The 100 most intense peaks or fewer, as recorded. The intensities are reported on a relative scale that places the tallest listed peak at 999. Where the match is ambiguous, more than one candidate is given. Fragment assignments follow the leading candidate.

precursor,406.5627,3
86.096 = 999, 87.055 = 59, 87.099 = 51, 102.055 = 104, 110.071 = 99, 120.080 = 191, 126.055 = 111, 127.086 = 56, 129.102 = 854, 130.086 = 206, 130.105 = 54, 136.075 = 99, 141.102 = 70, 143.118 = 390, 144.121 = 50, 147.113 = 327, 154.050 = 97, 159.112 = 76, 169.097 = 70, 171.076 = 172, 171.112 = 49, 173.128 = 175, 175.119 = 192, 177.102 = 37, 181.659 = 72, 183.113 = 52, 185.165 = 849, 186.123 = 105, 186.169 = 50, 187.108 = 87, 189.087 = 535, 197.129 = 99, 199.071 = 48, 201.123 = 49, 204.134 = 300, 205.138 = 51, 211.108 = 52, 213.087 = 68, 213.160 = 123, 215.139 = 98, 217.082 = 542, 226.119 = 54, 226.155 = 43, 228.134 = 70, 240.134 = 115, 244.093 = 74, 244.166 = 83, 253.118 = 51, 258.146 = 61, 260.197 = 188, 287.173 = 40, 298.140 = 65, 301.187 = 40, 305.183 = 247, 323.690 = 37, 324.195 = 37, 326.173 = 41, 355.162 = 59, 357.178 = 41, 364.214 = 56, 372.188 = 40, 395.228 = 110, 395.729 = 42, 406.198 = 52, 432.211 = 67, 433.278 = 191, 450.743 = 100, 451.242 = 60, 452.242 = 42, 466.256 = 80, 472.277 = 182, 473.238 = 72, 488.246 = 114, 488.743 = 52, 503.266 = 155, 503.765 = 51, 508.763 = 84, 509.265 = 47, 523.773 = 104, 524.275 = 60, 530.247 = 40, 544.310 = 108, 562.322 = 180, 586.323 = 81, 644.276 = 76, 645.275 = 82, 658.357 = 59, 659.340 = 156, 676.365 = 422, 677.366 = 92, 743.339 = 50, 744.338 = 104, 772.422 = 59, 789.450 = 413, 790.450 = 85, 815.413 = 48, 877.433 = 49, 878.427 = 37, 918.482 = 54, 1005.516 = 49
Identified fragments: 147.113 is y_1, 204.134 is y_2, 305.183 is y_3, 433.278 is y_4, 562.322 is y_5, 676.365 is y_6, 789.450 is y_7, 395.228 is y_7(2+), 918.482 is y_8, 1005.516 is y_9, 503.266 is y_9(2+), 213.160 is b_2, 129.102 is y_1-18, 130.086 is y_1-17, 186.123 is y_2-18, 187.108 is y_2-17, 287.173 is y_3-18, 544.310 is y_5-18, 658.357 is y_6-18, 659.340 is y_6-17, 772.422 is y_7-17, 450.743 is y_8-18(2+), 185.165 is a_2, 189.087 is internal SE-28, 199.071 is internal SE-18, 217.082 is internal SE, 228.134 is internal LN, 240.134 is internal EK-18, 244.093 is internal NE, 258.146 is internal EK, 357.178 is internal ELN, 372.188 is internal NEK, 473.238 is internal NEKT, 86.096 is immonium L/I, 87.055 is immonium N, 102.055 is immonium E, 87.099 is immonium L/I M+1, 130.105 is y_1-18 M+1, 186.169 is a_2 M+1, 205.138 is y_2 M+1, 395.729 is y_7(2+) M+1, 451.242 is y_8-18(2+) M+1, 503.765 is y_9(2+) M+1, 677.366 is y_6 M+1, 790.450 is y_7 M+1
Leading candidate: LVSELNEKTGK (prob. 0.99)
PTMs: none
Calculated monoisotopic mass: 1216.6663 Da
Precursor mass error: -0.0 ppm
Intensity explained: 65%
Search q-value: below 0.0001
Protein's organism: Mus musculus
Residues the ladder does not order: L1-V2

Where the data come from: The specimen is from Mus musculus. The protein sample was treated with trypsin for digestion. Spectra were recorded on Orbitrap Eclipse using HCD fragmentation.